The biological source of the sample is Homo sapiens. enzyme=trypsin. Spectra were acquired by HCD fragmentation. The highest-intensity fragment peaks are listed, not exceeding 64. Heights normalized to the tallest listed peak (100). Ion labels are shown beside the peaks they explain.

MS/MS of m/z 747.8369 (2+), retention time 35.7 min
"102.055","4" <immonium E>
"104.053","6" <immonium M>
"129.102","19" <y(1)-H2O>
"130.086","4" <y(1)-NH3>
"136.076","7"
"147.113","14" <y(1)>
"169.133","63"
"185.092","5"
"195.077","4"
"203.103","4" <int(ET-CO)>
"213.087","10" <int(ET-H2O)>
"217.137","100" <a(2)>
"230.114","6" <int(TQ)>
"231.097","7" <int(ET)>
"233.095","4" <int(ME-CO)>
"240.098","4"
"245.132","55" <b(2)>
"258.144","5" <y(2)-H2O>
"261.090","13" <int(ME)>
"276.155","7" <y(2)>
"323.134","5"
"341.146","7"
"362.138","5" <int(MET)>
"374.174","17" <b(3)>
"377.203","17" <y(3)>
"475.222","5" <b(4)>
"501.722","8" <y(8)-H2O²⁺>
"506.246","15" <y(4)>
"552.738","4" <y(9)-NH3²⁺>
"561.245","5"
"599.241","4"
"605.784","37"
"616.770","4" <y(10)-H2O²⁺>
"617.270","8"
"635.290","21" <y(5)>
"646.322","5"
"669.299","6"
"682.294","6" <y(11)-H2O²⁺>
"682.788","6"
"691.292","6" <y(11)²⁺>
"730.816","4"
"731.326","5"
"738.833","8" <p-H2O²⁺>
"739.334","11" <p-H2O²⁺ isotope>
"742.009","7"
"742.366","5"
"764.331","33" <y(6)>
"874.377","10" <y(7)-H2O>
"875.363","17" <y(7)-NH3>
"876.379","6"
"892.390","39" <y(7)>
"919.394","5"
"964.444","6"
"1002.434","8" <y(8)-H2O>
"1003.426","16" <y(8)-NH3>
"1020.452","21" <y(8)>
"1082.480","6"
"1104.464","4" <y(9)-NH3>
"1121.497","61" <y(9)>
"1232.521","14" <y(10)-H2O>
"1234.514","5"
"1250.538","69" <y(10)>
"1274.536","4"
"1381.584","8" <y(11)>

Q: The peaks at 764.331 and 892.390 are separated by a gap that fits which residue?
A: The spacing of 128.059 matches glutamine (Q), whose residue mass is 128.059.

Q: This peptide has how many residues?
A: Number of residues: 12.

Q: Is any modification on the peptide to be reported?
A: No modifications to list.

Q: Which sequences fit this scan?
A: LMETQQEEETEK
ID confidence: 0.99

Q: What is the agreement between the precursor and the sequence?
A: Calculated m/z: 747.8351; error: +2.5 ppm.

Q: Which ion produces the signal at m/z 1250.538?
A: That peak, m/z 1250.538, is y(10): the last 10 residues (ETQQEEETEK), charge 1+.

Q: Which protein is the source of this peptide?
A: cGMP-inhibited 3',5'-cyclic phosphodiesterase 3B (PDE3B, Q13370), residues 616 to 627.

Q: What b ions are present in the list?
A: b2, b3 and b4.